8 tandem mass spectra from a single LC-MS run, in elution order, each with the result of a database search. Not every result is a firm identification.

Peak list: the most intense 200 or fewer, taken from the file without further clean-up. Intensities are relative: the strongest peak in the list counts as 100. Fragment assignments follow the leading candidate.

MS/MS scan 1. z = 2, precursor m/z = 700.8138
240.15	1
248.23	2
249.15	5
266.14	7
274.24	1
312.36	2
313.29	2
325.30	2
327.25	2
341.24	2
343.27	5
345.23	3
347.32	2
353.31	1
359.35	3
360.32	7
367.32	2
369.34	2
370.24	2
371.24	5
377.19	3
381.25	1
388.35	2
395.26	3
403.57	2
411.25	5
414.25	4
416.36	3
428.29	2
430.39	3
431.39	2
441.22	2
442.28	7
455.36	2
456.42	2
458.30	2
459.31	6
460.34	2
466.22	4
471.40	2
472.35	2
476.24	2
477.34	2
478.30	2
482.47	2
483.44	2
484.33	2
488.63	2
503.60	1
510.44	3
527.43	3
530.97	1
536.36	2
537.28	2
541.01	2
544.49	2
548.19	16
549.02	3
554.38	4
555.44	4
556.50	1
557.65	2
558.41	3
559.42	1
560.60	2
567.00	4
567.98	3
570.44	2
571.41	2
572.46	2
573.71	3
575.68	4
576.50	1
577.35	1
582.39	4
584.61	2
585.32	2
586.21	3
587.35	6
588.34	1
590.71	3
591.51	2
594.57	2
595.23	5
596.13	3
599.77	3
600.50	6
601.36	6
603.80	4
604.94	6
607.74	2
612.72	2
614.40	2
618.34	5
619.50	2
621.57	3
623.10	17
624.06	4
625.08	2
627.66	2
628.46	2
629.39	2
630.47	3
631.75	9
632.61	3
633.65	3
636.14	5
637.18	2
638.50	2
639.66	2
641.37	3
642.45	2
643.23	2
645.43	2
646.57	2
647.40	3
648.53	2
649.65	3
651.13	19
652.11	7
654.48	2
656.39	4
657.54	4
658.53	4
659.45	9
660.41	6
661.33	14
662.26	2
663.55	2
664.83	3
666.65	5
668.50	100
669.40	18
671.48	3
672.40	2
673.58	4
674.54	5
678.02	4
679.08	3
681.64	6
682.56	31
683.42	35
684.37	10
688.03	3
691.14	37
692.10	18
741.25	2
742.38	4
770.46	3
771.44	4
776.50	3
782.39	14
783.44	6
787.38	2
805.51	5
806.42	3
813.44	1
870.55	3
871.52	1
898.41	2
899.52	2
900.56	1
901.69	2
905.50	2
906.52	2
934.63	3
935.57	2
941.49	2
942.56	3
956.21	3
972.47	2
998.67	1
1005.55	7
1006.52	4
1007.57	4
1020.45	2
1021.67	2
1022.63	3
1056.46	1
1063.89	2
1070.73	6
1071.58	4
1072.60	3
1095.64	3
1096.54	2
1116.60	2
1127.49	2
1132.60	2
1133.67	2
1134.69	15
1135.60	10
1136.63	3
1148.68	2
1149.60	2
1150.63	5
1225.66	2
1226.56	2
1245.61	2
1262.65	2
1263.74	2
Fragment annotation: b2-H2O (248.23); b2-NH3 (249.15); b2 (266.14); y3 (345.23); b3-H2O (377.19); b3 (395.26); y4-NH3 (442.28); y4 (459.31); y4 iso1 (460.34); b4 (466.22); y5 (587.35); y5 iso1 (588.34); b5 (595.23); y11-H2O++ (623.10); y11++ (631.75); y6-NH3 (641.37); prec-H2O++ (691.14); b6 (742.38); y7 (805.51); y7 iso1 (806.42); b8 (941.49); y9 (1005.55); y9 iso1 (1006.52); y10 (1134.69); y10 iso1 (1135.60); b11 (1225.66); b11 iso1 (1226.56); y11 (1262.65); y11 iso1 (1263.74)
Candidate: HQEAEM[+15.9949]AQNAVR as its M+1 isotope, 0.75

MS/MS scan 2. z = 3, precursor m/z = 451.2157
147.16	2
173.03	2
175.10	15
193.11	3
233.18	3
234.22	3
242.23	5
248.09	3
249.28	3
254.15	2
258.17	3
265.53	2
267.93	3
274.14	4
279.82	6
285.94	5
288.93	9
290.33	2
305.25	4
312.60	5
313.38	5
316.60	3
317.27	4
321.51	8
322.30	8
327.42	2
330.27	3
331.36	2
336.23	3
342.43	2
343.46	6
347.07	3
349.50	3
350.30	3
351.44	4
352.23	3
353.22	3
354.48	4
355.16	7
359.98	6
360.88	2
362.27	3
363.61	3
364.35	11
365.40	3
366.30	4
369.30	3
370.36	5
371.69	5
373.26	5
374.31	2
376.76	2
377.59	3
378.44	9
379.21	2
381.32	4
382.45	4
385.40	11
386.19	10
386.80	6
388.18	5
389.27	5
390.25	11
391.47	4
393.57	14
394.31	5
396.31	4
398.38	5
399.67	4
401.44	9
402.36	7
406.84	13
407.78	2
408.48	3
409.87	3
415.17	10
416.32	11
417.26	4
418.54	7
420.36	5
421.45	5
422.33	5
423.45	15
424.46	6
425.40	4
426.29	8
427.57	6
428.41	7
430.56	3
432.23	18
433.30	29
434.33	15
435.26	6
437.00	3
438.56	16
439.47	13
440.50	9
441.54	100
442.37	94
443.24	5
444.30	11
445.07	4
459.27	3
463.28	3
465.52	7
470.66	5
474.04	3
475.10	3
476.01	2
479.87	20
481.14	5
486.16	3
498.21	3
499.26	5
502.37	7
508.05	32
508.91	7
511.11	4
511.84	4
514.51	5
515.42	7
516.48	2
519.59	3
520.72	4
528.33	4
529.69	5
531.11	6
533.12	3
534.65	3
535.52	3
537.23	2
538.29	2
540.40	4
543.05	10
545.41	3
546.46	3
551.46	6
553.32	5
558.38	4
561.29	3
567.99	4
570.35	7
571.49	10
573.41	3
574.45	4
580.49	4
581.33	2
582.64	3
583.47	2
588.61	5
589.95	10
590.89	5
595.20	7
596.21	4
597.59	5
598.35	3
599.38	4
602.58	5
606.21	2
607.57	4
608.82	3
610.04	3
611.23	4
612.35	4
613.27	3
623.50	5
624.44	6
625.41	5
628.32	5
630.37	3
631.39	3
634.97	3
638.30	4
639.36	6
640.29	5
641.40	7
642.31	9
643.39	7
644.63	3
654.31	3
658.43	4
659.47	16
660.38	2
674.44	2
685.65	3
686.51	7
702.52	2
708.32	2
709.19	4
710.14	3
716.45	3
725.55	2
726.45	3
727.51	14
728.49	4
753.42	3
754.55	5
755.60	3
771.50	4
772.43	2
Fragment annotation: no ion series assigned
Candidate: none found

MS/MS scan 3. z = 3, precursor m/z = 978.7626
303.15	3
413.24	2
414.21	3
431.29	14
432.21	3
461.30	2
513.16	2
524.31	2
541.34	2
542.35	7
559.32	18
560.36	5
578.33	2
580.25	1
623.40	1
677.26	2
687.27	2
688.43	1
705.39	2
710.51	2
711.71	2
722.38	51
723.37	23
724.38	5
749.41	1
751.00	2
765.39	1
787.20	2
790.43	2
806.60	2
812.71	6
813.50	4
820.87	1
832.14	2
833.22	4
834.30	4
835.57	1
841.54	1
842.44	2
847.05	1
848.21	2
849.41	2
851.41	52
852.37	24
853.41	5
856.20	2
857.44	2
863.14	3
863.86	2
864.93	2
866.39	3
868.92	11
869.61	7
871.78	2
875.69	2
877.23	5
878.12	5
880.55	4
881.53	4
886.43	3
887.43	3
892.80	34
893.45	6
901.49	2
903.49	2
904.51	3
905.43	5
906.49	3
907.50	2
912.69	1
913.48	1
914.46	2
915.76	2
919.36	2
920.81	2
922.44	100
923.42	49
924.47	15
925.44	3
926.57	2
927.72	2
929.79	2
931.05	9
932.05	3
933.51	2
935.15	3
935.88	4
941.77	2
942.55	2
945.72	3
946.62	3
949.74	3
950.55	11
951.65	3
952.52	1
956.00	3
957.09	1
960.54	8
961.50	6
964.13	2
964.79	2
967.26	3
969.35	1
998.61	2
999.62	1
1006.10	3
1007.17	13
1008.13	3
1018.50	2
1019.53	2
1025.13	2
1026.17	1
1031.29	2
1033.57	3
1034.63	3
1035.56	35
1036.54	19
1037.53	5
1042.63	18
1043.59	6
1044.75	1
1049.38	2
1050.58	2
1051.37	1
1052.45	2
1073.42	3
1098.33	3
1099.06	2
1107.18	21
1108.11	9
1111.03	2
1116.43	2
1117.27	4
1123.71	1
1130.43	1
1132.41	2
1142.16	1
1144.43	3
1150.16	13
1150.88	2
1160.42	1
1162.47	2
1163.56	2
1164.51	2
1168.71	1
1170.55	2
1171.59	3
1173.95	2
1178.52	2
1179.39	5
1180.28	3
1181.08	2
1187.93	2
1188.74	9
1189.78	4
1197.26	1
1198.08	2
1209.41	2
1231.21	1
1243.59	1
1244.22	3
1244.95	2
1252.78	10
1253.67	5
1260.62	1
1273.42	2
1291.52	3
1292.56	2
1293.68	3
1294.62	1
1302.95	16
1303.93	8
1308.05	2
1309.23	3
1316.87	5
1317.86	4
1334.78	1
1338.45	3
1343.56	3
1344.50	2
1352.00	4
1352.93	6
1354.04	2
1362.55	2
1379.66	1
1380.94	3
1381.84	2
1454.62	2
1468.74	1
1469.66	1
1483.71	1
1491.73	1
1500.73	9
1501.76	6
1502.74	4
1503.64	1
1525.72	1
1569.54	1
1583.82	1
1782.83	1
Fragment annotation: no ion series assigned
Candidate: no peptide assigned

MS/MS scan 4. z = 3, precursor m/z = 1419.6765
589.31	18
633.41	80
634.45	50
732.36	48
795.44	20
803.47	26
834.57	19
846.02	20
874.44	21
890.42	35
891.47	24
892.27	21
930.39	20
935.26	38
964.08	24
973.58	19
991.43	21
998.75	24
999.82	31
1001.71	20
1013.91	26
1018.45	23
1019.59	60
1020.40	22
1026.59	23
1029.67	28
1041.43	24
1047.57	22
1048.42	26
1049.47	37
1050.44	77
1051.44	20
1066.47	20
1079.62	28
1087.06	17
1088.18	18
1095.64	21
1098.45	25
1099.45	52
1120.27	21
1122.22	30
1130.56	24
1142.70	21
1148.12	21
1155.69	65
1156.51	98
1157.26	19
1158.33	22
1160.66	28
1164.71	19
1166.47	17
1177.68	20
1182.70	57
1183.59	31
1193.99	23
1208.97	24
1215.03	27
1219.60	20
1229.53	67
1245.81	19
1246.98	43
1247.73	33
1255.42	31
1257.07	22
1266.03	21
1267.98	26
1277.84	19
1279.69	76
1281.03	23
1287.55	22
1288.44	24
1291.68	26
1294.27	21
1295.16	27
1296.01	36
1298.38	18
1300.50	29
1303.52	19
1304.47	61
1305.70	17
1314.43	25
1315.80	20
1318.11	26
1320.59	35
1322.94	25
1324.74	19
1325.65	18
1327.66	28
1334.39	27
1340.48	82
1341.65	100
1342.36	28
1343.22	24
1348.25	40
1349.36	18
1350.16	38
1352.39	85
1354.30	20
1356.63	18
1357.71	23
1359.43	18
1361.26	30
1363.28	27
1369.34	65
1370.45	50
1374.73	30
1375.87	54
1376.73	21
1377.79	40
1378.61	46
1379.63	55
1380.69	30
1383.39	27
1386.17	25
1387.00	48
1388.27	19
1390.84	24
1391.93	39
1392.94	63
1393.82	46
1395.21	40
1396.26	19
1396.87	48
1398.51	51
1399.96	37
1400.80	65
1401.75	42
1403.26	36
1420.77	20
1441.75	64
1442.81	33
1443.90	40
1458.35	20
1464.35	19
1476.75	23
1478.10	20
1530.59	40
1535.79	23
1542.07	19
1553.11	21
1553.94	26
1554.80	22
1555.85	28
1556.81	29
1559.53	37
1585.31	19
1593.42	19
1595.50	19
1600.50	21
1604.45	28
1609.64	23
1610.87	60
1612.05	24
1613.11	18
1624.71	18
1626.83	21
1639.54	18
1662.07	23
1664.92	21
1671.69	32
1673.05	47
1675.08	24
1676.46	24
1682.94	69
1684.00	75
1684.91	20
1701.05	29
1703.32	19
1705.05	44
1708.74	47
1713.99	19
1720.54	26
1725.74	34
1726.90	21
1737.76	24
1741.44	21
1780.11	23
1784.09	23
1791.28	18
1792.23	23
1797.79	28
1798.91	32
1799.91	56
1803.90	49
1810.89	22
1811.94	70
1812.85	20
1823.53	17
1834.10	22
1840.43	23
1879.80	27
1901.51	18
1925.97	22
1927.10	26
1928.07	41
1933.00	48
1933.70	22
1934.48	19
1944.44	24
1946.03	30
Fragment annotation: b8 (890.42); b8 iso1 (891.47); b19++ (999.82); b20++ (1050.44); b10-H2O (1066.47); b11 or b22-H2O++ (1155.69); b22++ (1164.71); y20++ (1193.99); y10 (1277.84); y22++ (1288.44); b13 (1327.66); y23++ (1352.39); y24++ (1400.80); b35++ (1925.97); y16 (1928.07)
Candidate: KCEAEEAEPPAATQPQTSETQTSHLPESERIHHTVEEK as its M+2 isotope, 0.50

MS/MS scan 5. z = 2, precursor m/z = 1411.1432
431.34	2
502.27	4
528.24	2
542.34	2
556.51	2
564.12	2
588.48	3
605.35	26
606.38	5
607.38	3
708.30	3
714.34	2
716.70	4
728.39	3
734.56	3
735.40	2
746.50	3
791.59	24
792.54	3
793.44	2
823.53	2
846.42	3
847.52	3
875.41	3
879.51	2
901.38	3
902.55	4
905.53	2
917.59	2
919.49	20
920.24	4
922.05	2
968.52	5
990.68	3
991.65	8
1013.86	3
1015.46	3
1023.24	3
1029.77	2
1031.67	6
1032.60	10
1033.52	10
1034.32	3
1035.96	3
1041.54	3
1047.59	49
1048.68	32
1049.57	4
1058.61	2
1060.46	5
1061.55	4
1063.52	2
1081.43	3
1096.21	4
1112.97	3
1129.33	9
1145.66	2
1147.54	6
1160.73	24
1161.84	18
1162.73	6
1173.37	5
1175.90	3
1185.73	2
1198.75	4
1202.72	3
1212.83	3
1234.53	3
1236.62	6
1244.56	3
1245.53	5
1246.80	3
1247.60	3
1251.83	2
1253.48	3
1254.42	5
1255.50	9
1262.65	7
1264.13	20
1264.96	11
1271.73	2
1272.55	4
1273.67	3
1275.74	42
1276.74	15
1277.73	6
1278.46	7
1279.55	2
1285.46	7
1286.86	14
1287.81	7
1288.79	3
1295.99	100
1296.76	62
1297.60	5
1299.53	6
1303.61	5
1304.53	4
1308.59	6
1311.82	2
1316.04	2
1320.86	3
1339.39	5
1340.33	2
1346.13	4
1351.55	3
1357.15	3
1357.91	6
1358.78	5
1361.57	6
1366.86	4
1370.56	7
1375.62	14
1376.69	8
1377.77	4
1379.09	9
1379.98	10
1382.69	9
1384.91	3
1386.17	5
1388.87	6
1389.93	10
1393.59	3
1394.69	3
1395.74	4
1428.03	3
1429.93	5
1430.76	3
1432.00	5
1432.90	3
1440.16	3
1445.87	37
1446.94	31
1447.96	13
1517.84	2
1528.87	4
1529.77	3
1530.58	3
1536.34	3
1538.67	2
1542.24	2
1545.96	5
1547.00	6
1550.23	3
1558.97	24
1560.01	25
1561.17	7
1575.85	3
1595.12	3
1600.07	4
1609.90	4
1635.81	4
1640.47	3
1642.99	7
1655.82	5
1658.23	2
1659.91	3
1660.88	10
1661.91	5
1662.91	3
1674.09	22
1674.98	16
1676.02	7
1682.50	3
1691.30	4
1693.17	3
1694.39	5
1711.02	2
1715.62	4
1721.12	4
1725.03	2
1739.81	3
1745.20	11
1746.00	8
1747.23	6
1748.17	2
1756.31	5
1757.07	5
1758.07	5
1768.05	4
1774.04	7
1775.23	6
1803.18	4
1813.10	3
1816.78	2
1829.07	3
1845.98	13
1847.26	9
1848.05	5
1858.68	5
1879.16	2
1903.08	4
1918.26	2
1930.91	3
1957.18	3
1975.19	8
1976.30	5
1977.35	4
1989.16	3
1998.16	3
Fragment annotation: b5-H2O (528.24); y5 (605.35); y5 iso1 (606.38); y6 (734.56); y7 (791.59); y7 iso1 (792.54); b7 (846.42); y8 (919.49); y9 (990.68); y10 (1047.59); y10 iso1 (1048.68); b9-H2O (1058.61); y21-H2O++ or b10-H2O (1129.33); b10 (1147.54); y11 (1160.73); y11 iso1 (1161.84); b11-H2O (1244.56); b11-NH3 (1245.53); b11 (1262.65); y12 (1275.74); y12 iso1 (1276.74); y24-H2O++ (1286.86); y24++ (1295.99); b12 (1375.62); b12 iso1 (1376.69); y13 (1388.87); y14 (1445.87); y14 iso1 (1446.94); y15 (1558.97); y15 iso1 (1560.01); b15 (1660.88); b15 iso1 (1661.91); y16 (1674.09); y16 iso1 (1674.98); y17 (1745.20); b16 (1774.04); b16 iso1 (1775.23); y18 (1845.98)
Candidate: TEPM[+15.9949]AWNETADLGLDIGAQGEPLGYR as its M+1 isotope, 0.80; TEPM[+15.9949]AWN[+0.9840]ETADLGLDIGAQGEPLGYR, 0.05

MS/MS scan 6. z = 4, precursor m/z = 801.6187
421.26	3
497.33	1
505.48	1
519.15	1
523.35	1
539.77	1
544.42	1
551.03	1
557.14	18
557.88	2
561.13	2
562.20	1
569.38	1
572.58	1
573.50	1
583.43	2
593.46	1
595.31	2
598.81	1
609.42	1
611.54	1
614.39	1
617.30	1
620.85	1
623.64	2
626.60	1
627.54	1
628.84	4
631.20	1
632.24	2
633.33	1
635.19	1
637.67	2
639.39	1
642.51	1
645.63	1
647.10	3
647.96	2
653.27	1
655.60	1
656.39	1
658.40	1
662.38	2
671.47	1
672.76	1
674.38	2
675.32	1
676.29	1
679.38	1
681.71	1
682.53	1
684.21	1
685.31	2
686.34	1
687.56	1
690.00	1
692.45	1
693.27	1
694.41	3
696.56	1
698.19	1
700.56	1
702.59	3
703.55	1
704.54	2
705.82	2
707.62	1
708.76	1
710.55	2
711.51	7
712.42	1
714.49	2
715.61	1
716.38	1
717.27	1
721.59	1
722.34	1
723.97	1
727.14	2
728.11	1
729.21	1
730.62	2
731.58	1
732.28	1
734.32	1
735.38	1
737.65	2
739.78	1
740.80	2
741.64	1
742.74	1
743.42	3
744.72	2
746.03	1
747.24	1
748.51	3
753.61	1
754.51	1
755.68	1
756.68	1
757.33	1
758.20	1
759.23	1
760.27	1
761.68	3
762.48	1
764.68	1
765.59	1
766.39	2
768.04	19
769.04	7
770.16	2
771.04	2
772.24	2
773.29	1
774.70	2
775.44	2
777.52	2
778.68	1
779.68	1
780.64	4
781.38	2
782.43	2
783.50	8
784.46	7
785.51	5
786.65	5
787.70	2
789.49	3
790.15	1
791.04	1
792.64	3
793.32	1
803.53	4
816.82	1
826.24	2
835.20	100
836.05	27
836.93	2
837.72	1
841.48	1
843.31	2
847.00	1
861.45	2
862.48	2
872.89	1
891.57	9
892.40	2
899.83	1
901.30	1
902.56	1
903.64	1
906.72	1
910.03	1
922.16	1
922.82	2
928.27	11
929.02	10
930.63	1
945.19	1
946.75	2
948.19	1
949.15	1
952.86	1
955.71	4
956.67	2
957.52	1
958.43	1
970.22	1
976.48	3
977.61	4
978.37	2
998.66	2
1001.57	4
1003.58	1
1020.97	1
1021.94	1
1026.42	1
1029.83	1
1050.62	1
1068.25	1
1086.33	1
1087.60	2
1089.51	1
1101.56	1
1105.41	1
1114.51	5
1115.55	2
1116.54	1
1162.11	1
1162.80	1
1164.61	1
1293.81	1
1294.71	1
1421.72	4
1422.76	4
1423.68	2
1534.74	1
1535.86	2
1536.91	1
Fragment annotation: b4 (421.26); y11++ (628.84); b7 (748.51); b14++ (768.04); y15++ (835.20); b9 (976.48); y20++ (1114.51); b13 (1421.72); b13 iso1 (1422.76)
Candidate: AAMFPETLDEGMQIPSTQFDAAHPTN[+0.9840]VQR, 0.50; AAMFPETLDEGMQIPSTQFDAAHPTNVQ[+0.9840]R, 0.25; AAMFPETLDEGMQIPSTQ[+0.9840]FDAAHPTNVQR, 0.05
The site of the modification is ambiguous.

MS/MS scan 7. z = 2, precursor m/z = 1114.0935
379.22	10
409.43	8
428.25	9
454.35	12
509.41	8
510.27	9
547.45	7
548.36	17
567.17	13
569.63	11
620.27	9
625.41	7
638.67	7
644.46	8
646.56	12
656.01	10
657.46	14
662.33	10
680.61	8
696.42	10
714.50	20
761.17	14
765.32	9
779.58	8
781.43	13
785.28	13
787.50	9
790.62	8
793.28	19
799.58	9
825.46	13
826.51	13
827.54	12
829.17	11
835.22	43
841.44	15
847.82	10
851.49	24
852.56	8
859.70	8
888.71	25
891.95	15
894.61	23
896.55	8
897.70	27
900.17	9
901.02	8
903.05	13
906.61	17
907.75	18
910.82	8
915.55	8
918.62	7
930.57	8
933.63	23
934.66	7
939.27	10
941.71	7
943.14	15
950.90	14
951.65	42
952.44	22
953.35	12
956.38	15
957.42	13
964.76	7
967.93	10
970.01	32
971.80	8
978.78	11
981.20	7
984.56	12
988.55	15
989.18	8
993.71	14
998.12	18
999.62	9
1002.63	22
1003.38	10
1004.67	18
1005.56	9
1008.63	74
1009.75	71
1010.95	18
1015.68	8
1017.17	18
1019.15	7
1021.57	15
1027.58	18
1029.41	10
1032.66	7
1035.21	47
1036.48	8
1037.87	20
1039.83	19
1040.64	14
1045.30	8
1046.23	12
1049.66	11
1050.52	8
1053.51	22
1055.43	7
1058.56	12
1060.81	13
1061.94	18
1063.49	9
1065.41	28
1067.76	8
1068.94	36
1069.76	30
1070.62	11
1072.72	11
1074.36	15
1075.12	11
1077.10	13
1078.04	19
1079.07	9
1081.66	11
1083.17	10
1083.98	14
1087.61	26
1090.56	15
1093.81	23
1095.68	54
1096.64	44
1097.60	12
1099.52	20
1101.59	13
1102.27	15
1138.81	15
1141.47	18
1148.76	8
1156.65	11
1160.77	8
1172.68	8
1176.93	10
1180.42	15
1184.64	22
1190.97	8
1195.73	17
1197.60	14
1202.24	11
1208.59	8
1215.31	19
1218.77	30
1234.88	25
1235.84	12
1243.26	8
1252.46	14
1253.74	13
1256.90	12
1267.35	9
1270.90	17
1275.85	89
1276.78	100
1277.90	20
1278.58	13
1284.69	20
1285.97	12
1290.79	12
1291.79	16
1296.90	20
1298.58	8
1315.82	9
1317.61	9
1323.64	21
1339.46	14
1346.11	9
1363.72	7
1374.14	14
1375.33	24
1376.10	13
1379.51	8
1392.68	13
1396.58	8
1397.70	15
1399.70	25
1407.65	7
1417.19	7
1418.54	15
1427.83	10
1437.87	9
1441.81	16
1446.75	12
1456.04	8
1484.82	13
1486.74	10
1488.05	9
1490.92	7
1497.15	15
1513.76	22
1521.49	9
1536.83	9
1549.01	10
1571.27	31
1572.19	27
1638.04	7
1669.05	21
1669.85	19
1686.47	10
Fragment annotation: no ion series assigned
Candidate: unknown

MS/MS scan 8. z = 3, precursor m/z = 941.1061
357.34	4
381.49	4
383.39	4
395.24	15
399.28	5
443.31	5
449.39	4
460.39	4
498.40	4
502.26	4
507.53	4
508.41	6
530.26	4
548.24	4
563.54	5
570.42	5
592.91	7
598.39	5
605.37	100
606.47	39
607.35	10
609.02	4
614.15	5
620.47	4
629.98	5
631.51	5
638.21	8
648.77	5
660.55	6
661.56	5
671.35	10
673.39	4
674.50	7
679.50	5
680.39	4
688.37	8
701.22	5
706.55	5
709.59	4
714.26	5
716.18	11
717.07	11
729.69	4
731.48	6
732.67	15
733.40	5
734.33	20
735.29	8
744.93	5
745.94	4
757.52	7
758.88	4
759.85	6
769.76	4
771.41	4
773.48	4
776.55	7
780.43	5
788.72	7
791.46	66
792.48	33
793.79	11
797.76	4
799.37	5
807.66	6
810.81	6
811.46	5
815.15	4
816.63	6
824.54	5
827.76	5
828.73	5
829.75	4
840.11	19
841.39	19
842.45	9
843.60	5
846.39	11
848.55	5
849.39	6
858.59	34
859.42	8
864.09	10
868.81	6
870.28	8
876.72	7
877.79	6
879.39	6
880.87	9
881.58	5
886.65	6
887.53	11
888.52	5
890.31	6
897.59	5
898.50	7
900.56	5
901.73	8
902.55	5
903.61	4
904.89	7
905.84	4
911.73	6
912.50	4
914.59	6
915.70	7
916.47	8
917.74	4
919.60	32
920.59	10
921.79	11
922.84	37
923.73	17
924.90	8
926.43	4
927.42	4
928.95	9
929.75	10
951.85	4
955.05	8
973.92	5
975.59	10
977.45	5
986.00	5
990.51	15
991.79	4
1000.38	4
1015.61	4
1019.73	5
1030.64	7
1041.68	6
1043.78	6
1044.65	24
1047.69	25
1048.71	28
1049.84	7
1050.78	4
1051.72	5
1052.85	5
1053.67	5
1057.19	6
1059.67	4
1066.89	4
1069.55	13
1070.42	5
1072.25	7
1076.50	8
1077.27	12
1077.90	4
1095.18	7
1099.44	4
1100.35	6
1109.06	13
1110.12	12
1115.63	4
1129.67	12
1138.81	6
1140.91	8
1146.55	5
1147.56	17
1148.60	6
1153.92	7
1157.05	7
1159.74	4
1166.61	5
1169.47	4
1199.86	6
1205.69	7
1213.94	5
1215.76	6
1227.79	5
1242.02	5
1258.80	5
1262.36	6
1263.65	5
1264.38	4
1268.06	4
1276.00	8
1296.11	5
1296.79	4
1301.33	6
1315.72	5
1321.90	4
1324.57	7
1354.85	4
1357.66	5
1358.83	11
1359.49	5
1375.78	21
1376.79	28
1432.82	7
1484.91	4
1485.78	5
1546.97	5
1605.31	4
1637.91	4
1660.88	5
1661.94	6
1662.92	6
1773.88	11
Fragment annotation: y3 (395.24); y4 (508.41); y5 (605.37); y5 iso1 (606.47); b12++ (688.37); b13++ (717.07); y6 (734.33); y6 iso1 (735.29); y7 (791.46); y7 iso1 (792.48); b7 (846.39); y17-H2O++ (864.09); b16++ (887.53); y8 (919.60); y8 iso1 (920.59); b8 (975.59); y9 (990.51); y10 (1047.69); b9 (1076.50); b10 (1147.56); b10 iso1 (1148.60); b12 (1375.78); b15 (1660.88); b15 iso1 (1661.94); b16 (1773.88)
Candidate: TEPM[+15.9949]AWNETADLGLDIGAQGEPLGYR as its M+1 isotope, 0.65

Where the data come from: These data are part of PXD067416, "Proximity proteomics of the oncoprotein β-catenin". The sample derives from Homo sapiens. The study maps proteins near β-catenin (CTNNB1) in 293T cells by proximity biotinylation. BioID-tagged β-catenin was compared with a BioID-only control after 18 h of biotin labelling. N- and C-terminal TurboID fusions were compared with a TurboID-only control after 0.5 h and 3 h of labelling. The sample: strain: HEK293T; material: cells, streptavidin pull-down of biotinylated proteins; genotype: BioID-CTNNB1 fusion, transient; treatment: biotin; dose: 50 µM biotin; time: 18 h biotin labelling; medium: DMEM with 10% fetal bovine serum. Digestion of the proteins employed trypsin. MS/MS on LTQ Orbitrap Velos, fragmentation by CID. The fragment scans are low resolution (about ±0.5 m/z).